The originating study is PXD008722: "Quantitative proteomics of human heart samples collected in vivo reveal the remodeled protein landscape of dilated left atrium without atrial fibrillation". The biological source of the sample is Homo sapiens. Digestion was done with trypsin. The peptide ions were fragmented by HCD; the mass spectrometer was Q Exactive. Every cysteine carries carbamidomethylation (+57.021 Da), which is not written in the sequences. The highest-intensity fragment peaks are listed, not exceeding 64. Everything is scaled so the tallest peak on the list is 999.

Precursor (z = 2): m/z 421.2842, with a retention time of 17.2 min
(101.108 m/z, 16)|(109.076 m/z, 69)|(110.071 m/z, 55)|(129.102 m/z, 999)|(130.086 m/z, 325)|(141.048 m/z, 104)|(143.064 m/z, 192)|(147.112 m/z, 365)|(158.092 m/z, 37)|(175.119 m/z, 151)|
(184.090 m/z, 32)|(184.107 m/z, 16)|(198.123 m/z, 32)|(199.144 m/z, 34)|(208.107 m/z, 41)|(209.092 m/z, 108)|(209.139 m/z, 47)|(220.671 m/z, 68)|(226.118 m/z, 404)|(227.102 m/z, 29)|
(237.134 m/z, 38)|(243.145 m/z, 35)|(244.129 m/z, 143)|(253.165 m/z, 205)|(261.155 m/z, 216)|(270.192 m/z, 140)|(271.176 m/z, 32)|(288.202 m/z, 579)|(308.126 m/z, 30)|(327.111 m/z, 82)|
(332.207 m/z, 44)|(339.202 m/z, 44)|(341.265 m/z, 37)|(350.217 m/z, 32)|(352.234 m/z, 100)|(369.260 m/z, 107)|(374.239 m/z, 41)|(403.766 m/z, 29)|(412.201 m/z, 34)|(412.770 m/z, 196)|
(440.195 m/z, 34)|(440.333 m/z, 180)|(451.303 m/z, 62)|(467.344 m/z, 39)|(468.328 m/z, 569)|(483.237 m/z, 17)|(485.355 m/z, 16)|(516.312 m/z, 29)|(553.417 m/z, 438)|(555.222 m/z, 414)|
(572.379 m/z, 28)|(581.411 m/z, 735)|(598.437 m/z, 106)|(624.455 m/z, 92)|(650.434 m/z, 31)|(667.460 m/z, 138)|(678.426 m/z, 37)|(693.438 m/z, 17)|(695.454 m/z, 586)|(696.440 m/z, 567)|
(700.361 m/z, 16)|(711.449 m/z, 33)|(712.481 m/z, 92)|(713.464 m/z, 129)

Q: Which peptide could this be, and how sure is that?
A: IRVVLNK (confidence 0.99)

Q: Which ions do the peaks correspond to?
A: [(129.102, "y1-H2O"), (581.411, "b5"), (695.454, "b6"), (468.328, "b4"), (553.417, "a5"), (147.112, "y1"), (130.086, "y1-NH3"), (261.155, "y2"), (253.165, "b2-NH3"), (412.770, "precursor-NH3 2+"), (440.333, "a4"), (244.129, "y2-NH3"), (270.192, "b2"), (667.460, "a6"), (369.260, "b3"), (352.234, "b3-NH3"), (451.303, "b4-NH3"), (374.239, "y3"), (341.265, "a3"), (678.426, "b6-NH3"), (243.145, "y2-H2O"), (199.144, "internal VV"), (711.449, "y6-NH3"), (572.379, "y5"), (101.108, "imm K")]

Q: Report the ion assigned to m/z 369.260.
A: The annotation at m/z 369.260 is b3, which stands for the first 3 residues (IRV), charge 1+.

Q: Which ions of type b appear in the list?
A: b2, b3, b4, b5 and b6.

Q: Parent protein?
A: EH domain-containing protein 2 (EHD2, Q9NZN4), residues 214 to 220 (shared; other genes: 2).

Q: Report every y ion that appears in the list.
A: y1, y2, y3 and y5.